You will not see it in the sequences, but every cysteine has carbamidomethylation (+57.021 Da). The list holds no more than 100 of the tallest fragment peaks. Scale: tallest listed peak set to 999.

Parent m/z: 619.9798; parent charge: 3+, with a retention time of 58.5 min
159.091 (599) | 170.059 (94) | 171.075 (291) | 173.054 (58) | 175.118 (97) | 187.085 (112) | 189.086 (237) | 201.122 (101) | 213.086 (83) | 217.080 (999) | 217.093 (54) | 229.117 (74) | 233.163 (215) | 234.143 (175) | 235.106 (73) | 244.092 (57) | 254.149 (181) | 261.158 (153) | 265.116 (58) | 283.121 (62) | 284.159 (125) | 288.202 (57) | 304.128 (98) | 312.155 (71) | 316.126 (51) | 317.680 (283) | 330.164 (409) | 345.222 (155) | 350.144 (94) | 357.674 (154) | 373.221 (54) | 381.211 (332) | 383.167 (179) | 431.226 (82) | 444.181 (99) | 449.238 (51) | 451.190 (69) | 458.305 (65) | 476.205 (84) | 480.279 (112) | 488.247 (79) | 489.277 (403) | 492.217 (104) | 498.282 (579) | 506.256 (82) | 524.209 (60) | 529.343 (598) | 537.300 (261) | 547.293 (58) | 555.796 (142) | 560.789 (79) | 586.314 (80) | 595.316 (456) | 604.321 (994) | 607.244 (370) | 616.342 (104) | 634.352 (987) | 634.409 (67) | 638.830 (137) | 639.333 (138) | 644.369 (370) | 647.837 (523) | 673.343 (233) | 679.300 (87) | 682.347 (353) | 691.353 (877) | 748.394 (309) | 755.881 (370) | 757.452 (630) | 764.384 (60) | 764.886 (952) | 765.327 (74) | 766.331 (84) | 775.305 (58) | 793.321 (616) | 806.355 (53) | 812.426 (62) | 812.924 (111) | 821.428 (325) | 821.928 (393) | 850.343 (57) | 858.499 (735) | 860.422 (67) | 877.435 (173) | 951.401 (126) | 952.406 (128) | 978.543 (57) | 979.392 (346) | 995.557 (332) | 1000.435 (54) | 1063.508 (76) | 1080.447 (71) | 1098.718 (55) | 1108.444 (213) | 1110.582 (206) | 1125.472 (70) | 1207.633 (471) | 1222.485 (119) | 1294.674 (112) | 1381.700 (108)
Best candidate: TDLFSSPDHTLDALGLR
How sure: confident, 99%
Mods: none
Elemental formula: C81H128N22O28
Theoretical neutral mass: 1856.9268 Da
Precursor error: -5.0 ppm
Share of listed intensity explained: 60%
Backbone bonds with an ion: 15 of 16
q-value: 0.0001
Measured neutral mass: 1856.918 Da
Peak identities: y1 at 175.118 | y2 at 288.202 | y3 at 345.222 | y4 at 458.305 | y5 at 529.343 | y6 at 644.369 | y7 at 757.452 | y8 at 858.499 | y9 at 995.557 | y9++ at 498.282 | y10 at 1110.582 | y10++ at 555.796 | y11 at 1207.633 | y11++ at 604.321 | y12 at 1294.674 | y12++ at 647.837 | y13 at 1381.700 | y13++ at 691.353 | y14++ at 764.886 | y15++ at 821.428 | b2 at 217.080 | b3 at 330.164 | b9 at 1000.435 | y9-H2O++ at 489.277 | y11-H2O++ at 595.316 | y12-H2O++ at 638.830 | y13-H2O++ at 682.347 | y14-H2O++ at 755.881 | y15-H2O++ at 812.426 | b3-H2O at 312.155 | a2 at 189.086 | internal DL-CO at 201.122 | internal PD at 213.086 | internal DL at 229.117 | internal LF-CO at 233.163 | internal FS at 235.106 | internal LF at 261.158 | internal PDH at 350.144 | internal PDHT at 451.190 | internal PDHTLD at 679.300 | y12-H2O++ isotope at 639.333 | y15-H2O++ isotope at 812.924 | y15++ isotope at 821.928

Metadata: Digest: trypsin. Precursors were fragmented using HCD; instrument: Orbitrap Fusion Lumos.